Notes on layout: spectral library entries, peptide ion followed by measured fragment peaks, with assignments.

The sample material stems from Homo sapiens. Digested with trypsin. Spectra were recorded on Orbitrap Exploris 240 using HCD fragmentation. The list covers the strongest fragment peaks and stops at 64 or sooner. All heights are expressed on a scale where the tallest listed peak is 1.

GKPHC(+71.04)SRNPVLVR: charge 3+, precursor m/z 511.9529
(101.071 0.049), (102.055 0.030), (110.071 0.154) [immonium H], (112.087 0.037) [immonium R-NH3], (115.087 0.026),
(116.071 0.028), (120.081 0.039), (129.055 0.032), (129.102 1.000), (130.086 0.052),
(131.081 0.028), (136.075 0.083), (141.102 0.027), (147.113 0.105), (149.023 0.082),
(158.092 0.031) [y1-NH3], (159.077 0.033), (166.061 0.053), (169.097 0.048) [b2-NH3], (173.092 0.036),
(173.128 0.029), (175.119 0.256) [y1], (186.124 0.119) [b2], (187.071 0.028), (197.128 0.027),
(207.123 0.040), (216.134 0.029), (226.154 0.037), (235.119 0.114), (244.165 0.062),
(383.674 0.038), (387.269 0.039) [y3], (389.883 0.031), (417.896 0.196) [y10+++], (421.225 0.027),
(450.245 0.298) [y11+++], (462.927 0.034), (468.234 0.030), (470.786 0.037) [y8++], (489.737 0.031),
(491.601 0.106), (493.277 0.040), (506.937 0.032), (509.270 0.030), (515.271 0.055),
(557.814 0.255) [y9++], (583.391 0.064) [y5], (623.319 0.027), (626.340 0.231) [y10++], (631.327 0.064),
(636.331 0.027), (637.340 0.029), (645.330 0.074), (646.323 0.038), (650.930 0.034),
(666.356 0.105) [y11-NH3++], (674.866 0.643) [y11++], (697.440 0.034) [y6], (707.378 0.032), (781.379 0.039),
(894.469 0.029), (1097.593 0.034) [y9-NH3], (1174.589 0.040), (1198.410 0.027)
How sure: 90%